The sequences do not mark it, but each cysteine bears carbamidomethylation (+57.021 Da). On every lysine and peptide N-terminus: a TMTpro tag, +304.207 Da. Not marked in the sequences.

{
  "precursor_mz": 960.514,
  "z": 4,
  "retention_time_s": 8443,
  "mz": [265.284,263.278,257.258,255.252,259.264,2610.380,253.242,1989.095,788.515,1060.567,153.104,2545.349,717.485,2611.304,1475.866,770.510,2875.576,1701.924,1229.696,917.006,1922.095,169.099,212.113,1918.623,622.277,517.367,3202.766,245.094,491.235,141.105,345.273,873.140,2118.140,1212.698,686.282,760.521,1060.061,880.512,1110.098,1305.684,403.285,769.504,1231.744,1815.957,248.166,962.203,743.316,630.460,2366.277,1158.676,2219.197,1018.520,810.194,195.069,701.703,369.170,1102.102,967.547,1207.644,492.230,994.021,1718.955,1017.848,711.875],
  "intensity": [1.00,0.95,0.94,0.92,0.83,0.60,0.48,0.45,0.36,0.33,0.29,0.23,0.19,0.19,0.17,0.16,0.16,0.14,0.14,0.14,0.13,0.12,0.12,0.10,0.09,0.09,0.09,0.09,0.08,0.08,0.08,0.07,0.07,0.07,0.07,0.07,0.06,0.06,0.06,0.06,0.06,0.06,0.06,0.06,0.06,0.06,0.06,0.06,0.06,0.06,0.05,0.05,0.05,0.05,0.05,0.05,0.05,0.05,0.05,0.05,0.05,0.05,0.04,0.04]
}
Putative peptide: VIISAPSADAPM[Oxidation]FVMGVNQDKYDNSLK
Probability: 98%
Calculated monoisotopic mass: 3838.0467 Da
Explained intensity: 31%
Cleavages seen: 14 of 26
Measured neutral mass: 3838.027 Da
Labelled peaks: 880.512 -> y5 | 1475.866 -> y7 | 1718.955 -> y9 | 917.006 -> y10^2+ | 1989.095 -> y12 | 1060.567 -> y13^2+ | 2219.197 -> y14 | 1110.098 -> y14^2+ | 2366.277 -> y15 | 2610.380 -> y17 | 1305.684 -> y17^2+ | 1017.848 -> y22^3+ | 517.367 -> b2 | 630.460 -> b3 | 717.485 -> b4 | 788.515 -> b5 | 1158.676 -> b9 | 1229.696 -> b10 | 1815.957 -> y10-NH3 | 770.510 -> b5-H2O | 1701.924 -> b14-H2O | 760.521 -> a5 | 491.235 -> int. PM[Oxidation]FV | 622.277 -> int. PM[Oxidation]FVM

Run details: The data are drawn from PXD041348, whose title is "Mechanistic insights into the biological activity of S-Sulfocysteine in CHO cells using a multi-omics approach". The specimen is from Cricetulus griseus. Recorded for this sample: run type: fraction series; strain: CHO-K1 GS; material: cells; extract: tryptic peptides, high pH reversed-phase fraction; fraction: fraction 4. Digestion enzyme: trypsin. Measurements were performed with timsTOF Pro as the instrument.